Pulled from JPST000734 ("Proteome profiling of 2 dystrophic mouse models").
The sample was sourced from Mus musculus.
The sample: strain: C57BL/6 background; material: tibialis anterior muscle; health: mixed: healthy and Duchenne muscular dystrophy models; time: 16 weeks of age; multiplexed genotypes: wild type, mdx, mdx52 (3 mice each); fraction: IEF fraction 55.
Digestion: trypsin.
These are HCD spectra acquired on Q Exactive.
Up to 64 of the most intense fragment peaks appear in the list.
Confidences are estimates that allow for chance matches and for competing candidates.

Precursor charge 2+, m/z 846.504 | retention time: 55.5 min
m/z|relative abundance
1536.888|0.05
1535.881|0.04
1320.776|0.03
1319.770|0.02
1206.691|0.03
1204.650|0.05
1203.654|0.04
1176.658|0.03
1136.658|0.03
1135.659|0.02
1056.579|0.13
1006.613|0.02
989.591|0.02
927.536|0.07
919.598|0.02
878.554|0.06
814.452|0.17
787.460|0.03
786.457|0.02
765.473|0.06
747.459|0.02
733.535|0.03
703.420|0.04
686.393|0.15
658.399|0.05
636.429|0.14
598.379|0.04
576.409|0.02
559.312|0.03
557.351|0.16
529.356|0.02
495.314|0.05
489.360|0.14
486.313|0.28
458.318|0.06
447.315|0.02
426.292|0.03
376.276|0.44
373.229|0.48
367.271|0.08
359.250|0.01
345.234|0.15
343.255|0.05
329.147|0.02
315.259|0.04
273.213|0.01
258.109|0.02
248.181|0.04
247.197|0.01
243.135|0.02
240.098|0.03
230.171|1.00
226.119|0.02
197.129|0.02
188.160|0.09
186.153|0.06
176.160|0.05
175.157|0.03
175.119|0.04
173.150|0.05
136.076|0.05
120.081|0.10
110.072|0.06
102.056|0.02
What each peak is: 102.06 is immonium E, 120.08 is immonium F, 230.17 is whole tag, 240.10 is int. EQ-H2O, 243.14 is int. LE, 258.11 is int. EQ, 329.15 is int. AEQ, 345.23 is a1, 359.25 is y1-NH3, 373.23 is b1, 376.28 is y1, 458.32 is a2, 486.31 is b2, 489.36 is y2, 529.36 is a3, 557.35 is b3, 636.43 is y3, 658.40 is a4, 686.39 is b4, 747.46 is y4-H2O, 765.47 is y4, 786.46 is a5, 814.45 is b5, 878.55 is y5, 927.54 is b6, 989.59 is y6-NH3, 1006.61 is y6, 1056.58 is b7, 1135.66 is y7, 1136.66 is y7 isotope, 1203.65 is b8, 1204.65 is b8 isotope, 1206.69 is y8, 1319.77 is y9, 1320.78 is y9 isotope
Possible peptides:
1. (tmt)-E(me)LAEQLEFIK(tmt) (prob. 90%)
Calculated monoisotopic mass: 1690.9911 Da; Cleavages seen: 9 of 9; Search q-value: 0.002; Source protein: Laminin subunit beta-1 (Lamb1, P02469); Residues the ladder does not order: none